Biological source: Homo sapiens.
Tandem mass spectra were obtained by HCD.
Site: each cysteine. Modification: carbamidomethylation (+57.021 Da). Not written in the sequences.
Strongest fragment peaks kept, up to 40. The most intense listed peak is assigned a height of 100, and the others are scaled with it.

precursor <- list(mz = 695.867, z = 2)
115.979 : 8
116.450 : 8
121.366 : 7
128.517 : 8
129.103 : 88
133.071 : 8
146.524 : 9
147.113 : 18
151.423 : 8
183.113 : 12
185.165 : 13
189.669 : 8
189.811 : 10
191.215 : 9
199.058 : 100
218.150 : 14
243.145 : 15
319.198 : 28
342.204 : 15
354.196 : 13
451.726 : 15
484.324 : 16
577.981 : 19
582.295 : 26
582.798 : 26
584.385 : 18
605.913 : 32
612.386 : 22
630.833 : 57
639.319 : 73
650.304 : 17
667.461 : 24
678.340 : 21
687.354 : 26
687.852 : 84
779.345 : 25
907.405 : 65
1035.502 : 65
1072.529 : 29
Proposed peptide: LNKKQESEDTAK, probability 0.99
Mods: none
Monoisotopic mass: 1389.7100 Da
Protein: Tyrosine-protein phosphatase non-receptor type 6 (PTPN6, P29350)
Precursor neutral mass: 1389.719 Da
Residues whose order the peaks leave open: S7-D9
Peak identities: y1-H2O 129.10, y1 147.11, y2 218.15, internal NK 243.15, y3 319.20, b4 484.32, y10++ 582.30, y10++ isotope 582.80, a5 584.39, b5 612.39, y11++ 639.32, y6 650.30, precursor-NH3++ 687.35, y7 779.35, y8 907.41, y9 1035.50, b9 1072.53